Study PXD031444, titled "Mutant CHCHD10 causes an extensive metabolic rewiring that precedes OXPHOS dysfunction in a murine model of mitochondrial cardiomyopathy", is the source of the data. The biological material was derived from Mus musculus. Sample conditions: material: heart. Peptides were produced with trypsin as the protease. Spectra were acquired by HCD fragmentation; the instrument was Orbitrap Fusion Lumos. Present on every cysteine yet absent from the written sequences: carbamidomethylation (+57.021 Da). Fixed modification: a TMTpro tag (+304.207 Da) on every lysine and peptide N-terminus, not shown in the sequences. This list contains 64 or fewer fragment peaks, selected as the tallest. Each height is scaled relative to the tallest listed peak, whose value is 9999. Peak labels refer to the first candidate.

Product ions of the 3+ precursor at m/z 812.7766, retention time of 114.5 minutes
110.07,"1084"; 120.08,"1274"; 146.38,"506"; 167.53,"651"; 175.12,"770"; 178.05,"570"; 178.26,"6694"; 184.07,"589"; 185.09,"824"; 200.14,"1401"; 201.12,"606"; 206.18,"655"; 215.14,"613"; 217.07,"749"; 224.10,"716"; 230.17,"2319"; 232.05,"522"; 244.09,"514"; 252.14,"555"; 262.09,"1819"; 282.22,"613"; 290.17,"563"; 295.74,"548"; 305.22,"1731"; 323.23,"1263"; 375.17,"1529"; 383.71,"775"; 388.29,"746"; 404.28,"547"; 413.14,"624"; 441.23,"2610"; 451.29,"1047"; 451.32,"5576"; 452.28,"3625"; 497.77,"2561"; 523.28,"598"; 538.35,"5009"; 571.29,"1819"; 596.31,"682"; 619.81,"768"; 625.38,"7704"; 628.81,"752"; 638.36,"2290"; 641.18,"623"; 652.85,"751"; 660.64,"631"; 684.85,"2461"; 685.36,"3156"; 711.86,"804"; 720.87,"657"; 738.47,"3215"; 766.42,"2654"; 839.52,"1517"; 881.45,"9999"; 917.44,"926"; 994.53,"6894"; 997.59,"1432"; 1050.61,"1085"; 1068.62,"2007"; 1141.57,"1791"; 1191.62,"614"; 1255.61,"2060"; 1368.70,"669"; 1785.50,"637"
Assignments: 451.32 [y(1) +K]; 538.35 [y(2) +S]; 625.38 [y(3) +S]; 738.47 [y(4) +L]; 839.52 [y(5) +T]; 997.59 [y(7) +GT]; 1068.62 [y(8) +A]; 452.28 [b(1) +F]; 638.36 [b(2) +W]; 766.42 [b(3) +Q]; 881.45 [b(4) +D]; 994.53 [b(5) +L]; 1141.57 [b(6) +M(ox)]; 1255.61 [b(7) +N]; 1368.70 [b(8) +I]; 1050.61 [y(8)-H2O]; 201.12 [internal-LS]; 215.14 [internal-TL]; 244.09 [internal-QD]; 262.09 [internal-M(ox)N]; 375.17 [internal-LM(ox)N]; 120.08 [immonium F]; 305.22 [tag ion]
Proposed peptides: {"FWQDLM(ox)NIAGTTLSSK": "very high"}
Modifications: oxidation on M6
Molecular formula: C97[13C]14H176N22[15N]4O32S
Share of listed intensity explained: 59%
Backbone bonds with an ion: 14 of 15
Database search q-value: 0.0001
Measured neutral mass: 2435.308 Da
Stretches of unproven order: G10-T11